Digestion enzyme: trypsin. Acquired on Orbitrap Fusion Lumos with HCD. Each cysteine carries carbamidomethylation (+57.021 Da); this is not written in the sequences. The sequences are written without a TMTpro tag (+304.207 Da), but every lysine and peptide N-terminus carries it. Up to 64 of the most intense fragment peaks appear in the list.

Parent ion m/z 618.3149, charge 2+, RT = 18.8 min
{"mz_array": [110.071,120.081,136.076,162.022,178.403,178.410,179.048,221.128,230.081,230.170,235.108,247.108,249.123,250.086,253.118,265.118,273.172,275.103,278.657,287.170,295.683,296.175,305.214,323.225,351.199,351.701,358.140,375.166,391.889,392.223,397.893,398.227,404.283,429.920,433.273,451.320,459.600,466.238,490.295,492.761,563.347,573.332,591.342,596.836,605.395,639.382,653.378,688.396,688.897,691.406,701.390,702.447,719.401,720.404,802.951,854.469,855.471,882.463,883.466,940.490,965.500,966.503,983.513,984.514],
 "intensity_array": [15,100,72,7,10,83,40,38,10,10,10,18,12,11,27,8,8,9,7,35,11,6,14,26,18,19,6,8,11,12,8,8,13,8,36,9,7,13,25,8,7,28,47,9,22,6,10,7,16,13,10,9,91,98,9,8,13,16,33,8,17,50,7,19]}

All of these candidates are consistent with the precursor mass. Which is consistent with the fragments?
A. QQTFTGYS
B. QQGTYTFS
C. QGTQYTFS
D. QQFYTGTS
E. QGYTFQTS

QGTQYTFS, listed as C. Ion matches (b and y): 1 for A, 5 for B, 7 for C, 1 for D and 2 for E.

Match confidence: very high
Peaks accounted for: 120.08 is Imm-F, 136.08 is Imm-Y, 221.13 is int. TF-28, 235.11 is y2-18, 247.11 is int. YT-18, 249.12 is int. TF, 253.12 is y2, 265.12 is int. YT, 305.21 is cleaved tag, 433.27 is b1, 490.30 is b2, 563.35 is a3, 573.33 is b3-18, 591.34 is b3, 691.41 is a4, 701.39 is b4-18, 719.40 is b4, 854.47 is a5, 882.46 is b5, 965.50 is b6-18, 983.51 is b6